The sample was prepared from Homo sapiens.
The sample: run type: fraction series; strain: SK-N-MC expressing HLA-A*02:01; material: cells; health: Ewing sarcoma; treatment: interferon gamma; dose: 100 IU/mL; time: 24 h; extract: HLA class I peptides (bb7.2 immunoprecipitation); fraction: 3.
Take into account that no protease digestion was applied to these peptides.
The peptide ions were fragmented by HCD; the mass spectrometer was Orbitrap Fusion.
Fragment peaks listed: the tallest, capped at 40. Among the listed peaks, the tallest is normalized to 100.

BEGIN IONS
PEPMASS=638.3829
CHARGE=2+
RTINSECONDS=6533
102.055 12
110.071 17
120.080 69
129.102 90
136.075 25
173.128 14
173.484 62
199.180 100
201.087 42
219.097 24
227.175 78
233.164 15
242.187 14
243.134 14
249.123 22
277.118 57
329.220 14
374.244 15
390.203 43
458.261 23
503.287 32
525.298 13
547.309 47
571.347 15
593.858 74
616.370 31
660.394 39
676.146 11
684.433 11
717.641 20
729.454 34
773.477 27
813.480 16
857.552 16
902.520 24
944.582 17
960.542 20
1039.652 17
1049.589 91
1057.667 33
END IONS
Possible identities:
* ILFELLKSLEA: 99%
PTMs: none
Formula: C61H102N12O17
Calculated mass: 1274.7486 Da
Precursor error: +2.1 ppm
Species: Homo sapiens
Measured neutral mass: 1274.751 Da
What each peak is: 102.055 (imm. E); 120.080 (imm. F); 199.180 (a2); 201.087 (y2-H2O); 219.097 (y2); 227.175 (b2); 242.187 (int. LK); 243.134 (int. EL); 249.123 (int. FE-CO); 277.118 (int. FE); 329.220 (int. LKS); 374.244 (b3); 390.203 (int. LFE); 458.261 (int. KSLE); 503.287 (b4); 525.298 (y9²⁺); 547.309 (y5); 593.858 (b10²⁺); 616.370 (b5); 660.394 (y6); 729.454 (b6); 773.477 (y7); 857.552 (b7); 902.520 (y8); 944.582 (b8); 1039.652 (b9-H2O); 1049.589 (y9); 1057.667 (b9)